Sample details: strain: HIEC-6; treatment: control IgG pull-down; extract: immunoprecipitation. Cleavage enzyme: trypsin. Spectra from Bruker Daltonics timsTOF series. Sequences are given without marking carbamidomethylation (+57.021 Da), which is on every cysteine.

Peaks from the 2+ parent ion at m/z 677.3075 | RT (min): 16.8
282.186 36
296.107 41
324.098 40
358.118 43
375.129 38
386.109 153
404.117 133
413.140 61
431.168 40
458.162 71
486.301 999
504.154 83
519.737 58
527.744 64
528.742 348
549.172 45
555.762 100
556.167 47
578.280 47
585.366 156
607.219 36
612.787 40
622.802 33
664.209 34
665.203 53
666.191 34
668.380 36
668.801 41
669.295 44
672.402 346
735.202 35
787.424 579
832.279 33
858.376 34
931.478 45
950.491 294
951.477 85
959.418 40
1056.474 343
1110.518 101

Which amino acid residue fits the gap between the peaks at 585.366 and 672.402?
Gap of 87.036 observed, consistent with residue mass 87.032 for serine (S).

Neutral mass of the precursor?
From (m/z − 1.00728) × 2 we get 1352.600 Da.

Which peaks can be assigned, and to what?
486.301 y4; 585.366 y5 +V; 672.402 y6 +S; 787.424 y7 +D; 950.491 y8 +Y; 1110.518 y9 +C; 555.762 y9^2; 612.787 y10^2 +N; 404.117 b3 +ENC; 386.109 b3-H2O; 549.172 b4-H2O; 664.209 b5-H2O; 668.801 precursor-NH3^2; 296.107 int. CY-CO; 324.098 int. CY

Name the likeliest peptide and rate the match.
ENCYDSVPITR (99%)

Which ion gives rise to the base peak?
The ion y4 accounts for m/z 486.301: the last 4 residues (PITR), charge 1+.

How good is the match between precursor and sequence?
The expected m/z is 677.3088, making the error -1.9 ppm.